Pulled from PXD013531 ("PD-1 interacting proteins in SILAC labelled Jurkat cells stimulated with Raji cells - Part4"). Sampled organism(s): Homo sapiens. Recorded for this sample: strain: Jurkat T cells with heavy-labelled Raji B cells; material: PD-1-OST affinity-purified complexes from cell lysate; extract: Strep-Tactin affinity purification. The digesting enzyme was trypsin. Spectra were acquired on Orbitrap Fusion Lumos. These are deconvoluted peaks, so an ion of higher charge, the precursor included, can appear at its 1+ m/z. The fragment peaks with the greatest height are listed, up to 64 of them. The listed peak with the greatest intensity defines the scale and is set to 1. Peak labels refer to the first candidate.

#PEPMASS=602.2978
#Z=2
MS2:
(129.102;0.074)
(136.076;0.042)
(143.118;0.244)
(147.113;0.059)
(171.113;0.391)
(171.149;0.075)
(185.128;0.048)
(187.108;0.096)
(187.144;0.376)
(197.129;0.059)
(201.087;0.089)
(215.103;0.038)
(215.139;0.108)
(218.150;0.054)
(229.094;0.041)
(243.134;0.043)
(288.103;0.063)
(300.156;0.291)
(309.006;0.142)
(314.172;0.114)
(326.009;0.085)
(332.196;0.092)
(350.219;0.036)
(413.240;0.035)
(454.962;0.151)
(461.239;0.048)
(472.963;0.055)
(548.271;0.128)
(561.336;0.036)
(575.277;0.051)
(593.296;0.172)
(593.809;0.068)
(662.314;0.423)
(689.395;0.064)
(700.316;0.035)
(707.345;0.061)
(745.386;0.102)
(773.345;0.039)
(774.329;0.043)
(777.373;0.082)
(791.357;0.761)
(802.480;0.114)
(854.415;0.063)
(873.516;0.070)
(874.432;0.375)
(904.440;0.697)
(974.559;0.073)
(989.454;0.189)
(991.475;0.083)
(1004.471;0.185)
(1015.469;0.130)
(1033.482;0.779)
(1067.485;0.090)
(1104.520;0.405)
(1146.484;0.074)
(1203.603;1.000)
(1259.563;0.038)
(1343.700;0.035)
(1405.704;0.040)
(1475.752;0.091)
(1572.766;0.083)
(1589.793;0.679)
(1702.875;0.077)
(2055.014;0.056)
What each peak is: 185.13 is y1; 332.20 is y2; 461.24 is y3; 548.27 is y4; 662.31 is y5; 791.36 is y6; 904.44 is y7; 1033.48 is y8; 1104.52 is y9; 171.11 is b2; 300.16 is b3; 413.24 is b4; 773.35 is y6-18; 774.33 is y6-17; 1015.47 is y8-18; 143.12 is a2; 593.30 is parent-18^2; 201.09 is internal AE; 215.14 is internal EL-28; 243.13 is internal EL; 314.17 is internal AEL
Top hit: VAELENSEFR(+10)
Confidence: 99%
Formula: C45[13C]6H80N10[15N]4O19 | Theoretical neutral mass: 1202.5807 Da | Bond coverage: 9 of 9 | Organism: Homo sapiens | Order not fixed by the main ion series: none